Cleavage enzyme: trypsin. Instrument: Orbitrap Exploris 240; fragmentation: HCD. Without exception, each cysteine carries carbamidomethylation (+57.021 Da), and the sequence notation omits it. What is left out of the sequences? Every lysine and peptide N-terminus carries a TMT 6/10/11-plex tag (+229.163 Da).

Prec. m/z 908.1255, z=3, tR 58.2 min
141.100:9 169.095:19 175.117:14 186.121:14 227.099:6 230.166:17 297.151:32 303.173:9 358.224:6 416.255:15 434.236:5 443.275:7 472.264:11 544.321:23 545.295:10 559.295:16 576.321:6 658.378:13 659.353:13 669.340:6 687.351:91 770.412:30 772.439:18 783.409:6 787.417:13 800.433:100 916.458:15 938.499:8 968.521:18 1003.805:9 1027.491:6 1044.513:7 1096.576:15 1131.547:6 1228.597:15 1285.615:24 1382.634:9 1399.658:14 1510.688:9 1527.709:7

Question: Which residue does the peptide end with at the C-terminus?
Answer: Arginine, R.

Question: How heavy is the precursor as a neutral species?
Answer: It comes to 2721.355 Da, via (m/z − 1.00728) × 3.

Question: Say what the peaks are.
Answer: {"141.100": "internal-PA-CO", "169.095": "internal-PA", "175.117": "y1", "230.166": "intact tag", "297.151": "internal-PAQ", "303.173": "y2", "358.224": "b1", "416.255": "y3", "472.264": "b2", "545.295": "y4", "559.295": "b3", "658.378": "y5", "659.353": "a4", "669.340": "b4-H2O", "687.351": "b4", "772.439": "a5", "783.409": "b5-NH3", "787.417": "y6", "800.433": "b5", "916.458": "y7", "968.521": "b7", "1027.491": "y8-NH3", "1044.513": "y8", "1096.576": "b8", "1131.547": "y9", "1228.597": "y10", "1285.615": "y11", "1382.634": "y12-NH3", "1399.658": "y12", "1510.688": "y13-NH3", "1527.709": "y13"}

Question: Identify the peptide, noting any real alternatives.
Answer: QNSQLPAQVQNGPSQEELEIQR, 99%

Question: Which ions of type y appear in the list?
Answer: y1, y2, y3, y4, y5, y6, y7, y8, y9, y10, y11, y12 and y13.